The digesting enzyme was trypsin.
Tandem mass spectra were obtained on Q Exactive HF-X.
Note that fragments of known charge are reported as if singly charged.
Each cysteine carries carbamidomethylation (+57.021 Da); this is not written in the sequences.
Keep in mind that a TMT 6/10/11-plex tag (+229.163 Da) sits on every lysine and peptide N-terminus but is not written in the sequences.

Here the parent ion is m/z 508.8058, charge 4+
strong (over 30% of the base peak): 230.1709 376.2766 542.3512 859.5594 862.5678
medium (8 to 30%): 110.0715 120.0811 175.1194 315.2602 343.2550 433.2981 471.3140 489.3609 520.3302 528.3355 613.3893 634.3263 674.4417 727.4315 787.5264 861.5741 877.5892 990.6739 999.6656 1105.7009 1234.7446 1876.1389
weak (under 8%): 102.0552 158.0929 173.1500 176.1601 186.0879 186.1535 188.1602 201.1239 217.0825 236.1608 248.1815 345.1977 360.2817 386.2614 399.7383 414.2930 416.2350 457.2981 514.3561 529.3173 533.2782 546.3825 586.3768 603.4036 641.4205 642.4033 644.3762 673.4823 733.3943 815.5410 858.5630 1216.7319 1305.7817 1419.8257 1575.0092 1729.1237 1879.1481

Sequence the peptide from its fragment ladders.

The precursor m/z of 508.8058 at charge 4+ translates to a neutral mass of 2031.194 Da.

y ions read from the C-terminal end; the starting point is water plus a proton (19.018):
y1 376.2766: +357.2588 = K(+229.16)
y2 433.2981: +57.0215 = G
y3 520.3302: +87.0321 = S
y4 877.5892: +357.2590 = K(+229.16)
y5 990.6739: +113.0847 = L/I
y6 1105.7009: +115.0270 = D
y7 1234.7446: +129.0437 = E
y8 1305.7817: +71.0371 = A
y9 1419.8257: +114.0440 = N
Step from the last y ion to MH+: 612.38 = an unread stretch

In the b series, reading runs from the N-terminus and begins at a proton (1.007):
b1 343.2550: +342.2477 = L/I with the terminal +229.16
b2 471.3140: +128.0590 = Q
b3 542.3512: +71.0372 = A
b4 613.3893: +71.0381 = A
b5 727.4315: +114.0422 = N

The spectrum matches LQAANAEDIKSGK, whose calculated mass is 2031.193 Da. The masses do not tell L from I, so that choice is not read from the ladders.

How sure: high, 99%
Fragment annotation: 230.1709: cleaved tag, 376.2766: y1, 542.3512: b3, 471.3140: b2, 343.2550: b1, 1105.7009: y6, 990.6739: y5, 315.2602: a1, 877.5892: y4, 613.3893: b4, 433.2981: y2, 520.3302: y3, 727.4315: b5, 1234.7446: y7, 514.3561: a3, 1305.7817: y8, 102.0552: imm E, 186.0879: int. AN, 1216.7319: y7-H2O, 1419.8257: y9, 158.0929: int. AN-CO, 586.3768: int. DIK